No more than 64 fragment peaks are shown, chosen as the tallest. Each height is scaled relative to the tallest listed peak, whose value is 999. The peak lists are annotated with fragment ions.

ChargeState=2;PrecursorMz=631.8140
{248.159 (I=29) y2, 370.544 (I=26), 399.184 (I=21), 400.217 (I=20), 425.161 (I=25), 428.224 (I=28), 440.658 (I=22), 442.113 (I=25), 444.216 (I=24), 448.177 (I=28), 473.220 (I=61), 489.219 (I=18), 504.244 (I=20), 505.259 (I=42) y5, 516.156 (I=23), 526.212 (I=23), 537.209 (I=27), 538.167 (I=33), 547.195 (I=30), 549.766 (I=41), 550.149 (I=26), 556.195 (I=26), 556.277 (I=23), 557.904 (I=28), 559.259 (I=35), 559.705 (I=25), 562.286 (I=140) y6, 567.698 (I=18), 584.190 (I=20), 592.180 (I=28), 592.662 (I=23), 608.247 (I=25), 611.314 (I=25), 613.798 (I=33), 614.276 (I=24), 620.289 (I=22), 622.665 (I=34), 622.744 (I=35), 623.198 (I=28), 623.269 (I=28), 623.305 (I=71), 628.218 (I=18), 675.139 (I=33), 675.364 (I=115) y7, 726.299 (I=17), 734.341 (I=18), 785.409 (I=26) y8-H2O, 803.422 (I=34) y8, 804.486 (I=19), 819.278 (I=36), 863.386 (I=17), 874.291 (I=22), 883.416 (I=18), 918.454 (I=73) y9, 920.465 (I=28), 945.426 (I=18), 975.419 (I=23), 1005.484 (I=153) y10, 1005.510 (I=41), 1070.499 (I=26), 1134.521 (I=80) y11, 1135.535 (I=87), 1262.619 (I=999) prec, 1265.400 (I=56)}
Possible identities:
- KESDQLGADATK [99%]
Modified residues: none
Formula: C51H87N15O22
Calculated mass: 1261.6150 Da
Bonds covered: 8 of 11
From protein: Protein 4.1 (EPB41L2, A0A3Q1LWK1)
Species: Bos taurus
Stretches of unproven order: A8-A10, T11-K12

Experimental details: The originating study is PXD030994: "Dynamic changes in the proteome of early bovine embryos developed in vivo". This sample is of Bos taurus origin. Conditions of this sample: strain: Holstein (donor dams); material: pooled embryos; setting: developed in vivo; time: 8-12 cell stage. Proteins were cut into peptides with trypsin. Data acquired on timsTOF Pro.